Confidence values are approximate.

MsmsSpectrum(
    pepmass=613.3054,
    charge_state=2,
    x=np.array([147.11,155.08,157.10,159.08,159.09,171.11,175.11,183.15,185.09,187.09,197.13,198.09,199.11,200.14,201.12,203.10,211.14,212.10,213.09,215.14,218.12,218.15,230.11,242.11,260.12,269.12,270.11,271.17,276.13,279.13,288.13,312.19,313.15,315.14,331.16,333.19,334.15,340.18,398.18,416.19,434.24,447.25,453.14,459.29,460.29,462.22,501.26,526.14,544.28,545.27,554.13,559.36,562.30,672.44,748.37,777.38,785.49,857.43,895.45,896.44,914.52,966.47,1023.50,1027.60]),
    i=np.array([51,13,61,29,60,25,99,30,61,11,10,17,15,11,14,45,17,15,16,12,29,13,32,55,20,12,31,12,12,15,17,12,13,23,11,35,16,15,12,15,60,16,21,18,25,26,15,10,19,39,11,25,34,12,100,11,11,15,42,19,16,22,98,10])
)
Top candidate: TTGAFWQTWK (0.99)
PTMs: none
Molecular formula: C59H80N14O15
Mass error: +2.8 ppm
Matched intensity: 62%
Bond coverage: 8 of 9
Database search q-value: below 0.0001
Measured neutral mass: 1224.596 Da
Peak identities: 147.11: y1 | 159.08: internal TG | 159.09: Imm-W | 175.11: a2 | 185.09: b2-H2O | 203.10: b2 | 212.10: internal QT-H2O | 230.11: internal QT | 242.11: b3-H2O | 260.12: b3 | 276.13: internal GAF | 288.13: internal TW | 313.15: b4-H2O | 331.16: b4 | 333.19: y2 | 334.15: internal FW | 398.18: internal WQT-H2O | 416.19: internal WQT | 434.24: y3 | 462.22: internal FWQ | 544.28: y4-H2O | 545.27: y4-NH3 | 562.30: y4 | 748.37: y5 | 895.45: y6 | 966.47: y7 | 1023.50: y8

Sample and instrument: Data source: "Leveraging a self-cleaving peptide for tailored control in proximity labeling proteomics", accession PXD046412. The sample was taken from Homo sapiens. Sample conditions: material: cells; extract: streptavidin pull-down of biotinylated proteins. The digesting enzyme was trypsin. Spectrometer: Q Exactive HF. Charge deconvolution was applied to those fragments whose charge was readable.